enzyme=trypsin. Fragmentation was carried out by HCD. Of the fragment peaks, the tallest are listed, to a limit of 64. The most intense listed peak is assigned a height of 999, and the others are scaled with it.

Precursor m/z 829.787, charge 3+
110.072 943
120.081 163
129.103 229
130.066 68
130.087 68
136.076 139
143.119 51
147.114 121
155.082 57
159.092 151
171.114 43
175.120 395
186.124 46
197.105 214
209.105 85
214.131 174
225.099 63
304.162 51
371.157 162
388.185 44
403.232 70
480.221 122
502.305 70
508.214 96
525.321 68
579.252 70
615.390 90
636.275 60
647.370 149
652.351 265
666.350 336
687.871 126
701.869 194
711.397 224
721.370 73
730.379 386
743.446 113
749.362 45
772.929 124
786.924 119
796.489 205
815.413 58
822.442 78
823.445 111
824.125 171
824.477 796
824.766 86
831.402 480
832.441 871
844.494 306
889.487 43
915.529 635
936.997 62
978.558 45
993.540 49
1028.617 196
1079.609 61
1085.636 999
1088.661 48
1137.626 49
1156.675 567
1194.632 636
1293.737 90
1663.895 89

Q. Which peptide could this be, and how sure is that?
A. GRPTLWLPGTDHAGIATQLVVER (99%)

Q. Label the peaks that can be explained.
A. {"y1 +R": 175.120, "y2 +E": 304.162, "y3 +V": 403.232, "y4 +V": 502.305, "y5 +L": 615.390, "y6 +Q": 743.446, "y7 +T": 844.494, "y8 +A": 915.529, "y9 +I": 1028.617, "y10 +G": 1085.636, "y11 +A": 1156.675, "y12 +H": 1293.737, "y12++": 647.370, "y16": 1663.895, "y16++": 832.441, "y21++": 1137.626, "b2 +GR": 214.131, "b5 +PTL": 525.321, "b6 +W": 711.397, "b7 +L": 824.477, "b9 +PG": 978.558, "b10 +T": 1079.609, "b11 +D": 1194.632, "b12++ +H": 666.350, "b13++ +A": 701.869, "b14++ +G": 730.379, "b15++ +I": 786.924, "b16++ +A": 822.442, "b18++ +TQ": 936.997, "b19++ +L": 993.540, "y16-H2O++": 823.445, "b2-NH3": 197.105, "b14-H2O++": 721.370, "a7": 796.489, "prec-NH3+++": 824.125, "int(GI-CO)": 143.119, "int(PG)": 155.082, "int(GI)": 171.114, "int(HA)": 209.105, "int(PGTD)": 371.157, "int(PGTDH)": 508.214, "int(PGTDHA)": 579.252, "immonium H": 110.072, "immonium W": 159.092}

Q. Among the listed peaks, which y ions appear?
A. y1, y2, y3, y4, y5, y6, y7, y8, y9, y10, y11, y12, y16 and y21.